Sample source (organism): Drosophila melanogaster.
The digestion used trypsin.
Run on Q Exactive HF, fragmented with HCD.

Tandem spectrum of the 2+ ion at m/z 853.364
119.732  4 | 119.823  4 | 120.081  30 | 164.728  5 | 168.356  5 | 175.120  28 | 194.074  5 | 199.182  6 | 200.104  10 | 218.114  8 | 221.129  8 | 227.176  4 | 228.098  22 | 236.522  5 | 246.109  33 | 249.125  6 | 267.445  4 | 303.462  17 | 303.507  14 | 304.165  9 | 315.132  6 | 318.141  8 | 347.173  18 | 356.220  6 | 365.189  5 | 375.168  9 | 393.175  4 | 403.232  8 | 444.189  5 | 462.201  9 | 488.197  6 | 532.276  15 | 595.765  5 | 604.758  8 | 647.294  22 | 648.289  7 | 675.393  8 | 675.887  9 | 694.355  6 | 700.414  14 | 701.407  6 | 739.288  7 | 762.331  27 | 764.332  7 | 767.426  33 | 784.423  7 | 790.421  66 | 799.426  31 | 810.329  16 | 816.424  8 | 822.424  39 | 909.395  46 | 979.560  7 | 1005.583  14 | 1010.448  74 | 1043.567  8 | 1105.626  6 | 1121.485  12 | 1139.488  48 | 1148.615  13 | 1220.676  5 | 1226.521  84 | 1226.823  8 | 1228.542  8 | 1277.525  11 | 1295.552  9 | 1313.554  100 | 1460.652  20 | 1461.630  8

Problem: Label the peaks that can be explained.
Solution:
mz,ion
1313.554,y11
1226.521,y10
1010.448,y8
1139.488,y9
909.395,y7
246.109,b3
120.081,Imm-F
175.120,y1
762.331,y6
228.098,b3-18
532.276,y4
1121.485,y9-18
1295.552,y11-18
462.201,b5-18
375.168,b4-18
304.165,y2
218.114,a3
221.129,TF-28 internal
403.232,y3
604.758,y10-18(2+)
249.125,TF internal
393.175,b4

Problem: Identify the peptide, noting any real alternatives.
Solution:
1. SGTFSSETFDDEVER (confidence 0.99)

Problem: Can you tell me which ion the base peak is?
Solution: The peak at m/z 1313.554 is y11: the last 11 residues (SSETFDDEVER), charge 1+.